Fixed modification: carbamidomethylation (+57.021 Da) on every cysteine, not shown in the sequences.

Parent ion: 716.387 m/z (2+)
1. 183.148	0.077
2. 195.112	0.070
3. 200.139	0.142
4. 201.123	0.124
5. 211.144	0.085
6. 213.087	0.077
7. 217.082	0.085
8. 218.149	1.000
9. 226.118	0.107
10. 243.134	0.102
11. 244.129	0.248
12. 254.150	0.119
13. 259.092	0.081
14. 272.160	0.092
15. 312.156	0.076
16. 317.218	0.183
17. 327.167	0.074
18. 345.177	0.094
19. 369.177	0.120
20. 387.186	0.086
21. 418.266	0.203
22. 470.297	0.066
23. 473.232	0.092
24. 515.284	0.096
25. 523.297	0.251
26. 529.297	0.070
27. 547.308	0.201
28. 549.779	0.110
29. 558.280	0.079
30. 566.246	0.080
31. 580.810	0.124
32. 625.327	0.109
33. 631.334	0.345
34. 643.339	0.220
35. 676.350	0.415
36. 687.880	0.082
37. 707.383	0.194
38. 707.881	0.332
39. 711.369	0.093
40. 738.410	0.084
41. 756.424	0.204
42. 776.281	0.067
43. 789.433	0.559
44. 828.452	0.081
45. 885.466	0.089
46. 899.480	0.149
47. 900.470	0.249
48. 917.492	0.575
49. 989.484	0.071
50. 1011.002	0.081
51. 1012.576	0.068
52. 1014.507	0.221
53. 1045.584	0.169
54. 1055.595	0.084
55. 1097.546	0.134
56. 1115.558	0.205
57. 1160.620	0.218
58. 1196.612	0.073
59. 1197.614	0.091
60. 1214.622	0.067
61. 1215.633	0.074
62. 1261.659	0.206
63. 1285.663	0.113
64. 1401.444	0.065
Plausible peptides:
1. GLTDKQIEETVAK | 99%
Explained intensity: 87%; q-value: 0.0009; Measured neutral mass: 1430.759 Da; Specificity: one end was not made by the enzyme; Residues the ladder does not order: none
Identified fragments: 200.14 y2-H2O+; 201.12 y2-NH3+; 217.08 int TD; 218.15 y2+; 243.13 int IE; 244.13 int DK; 254.15 b3-H2O+; 259.09 int EE; 272.16 b3+; 317.22 y3+; 327.17 int TDK-H2O; 345.18 int TDK; 369.18 b4-H2O+; 387.19 b4+; 418.27 y4+; 473.23 int TDKQ; 515.28 b5+; 523.30 y9++; 529.30 y5-H2O+; 547.31 y5+; 558.28 b10++; 580.81 y10++; 625.33 b6-H2O+; 631.33 y11++; 643.34 b6+; 676.35 y6+; 687.88 y12++; 707.38 prec-H2O++; 707.88 prec-H2O++ M+1; 738.41 b7-H2O+; 756.42 b7+; 789.43 y7+; 885.47 b8+; 899.48 y8-H2O+; 900.47 y8-NH3+; 917.49 y8+; 1014.51 b9+; 1045.58 y9+; 1097.55 b10-H2O+; 1115.56 b10+; 1160.62 y10+; 1196.61 b11-H2O+; 1197.61 b11-H2O+ M+1; 1214.62 b11+; 1215.63 b11+ M+1; 1261.66 y11+; 1285.66 b12+

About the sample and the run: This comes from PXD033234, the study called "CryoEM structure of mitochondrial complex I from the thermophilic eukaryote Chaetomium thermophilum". The sample under study is from Thermochaetoides thermophila. Mitochondrial complex I was purified from the thermophilic fungus Chaetomium thermophilum for a cryo-EM structure study. A single proteomic run checks the protein composition of the purified complex. Conditions of this sample: material: purified mitochondrial complex I. Digestion of the proteins employed trypsin. Fragmentation was carried out by HCD, with Orbitrap Fusion Lumos as the instrument.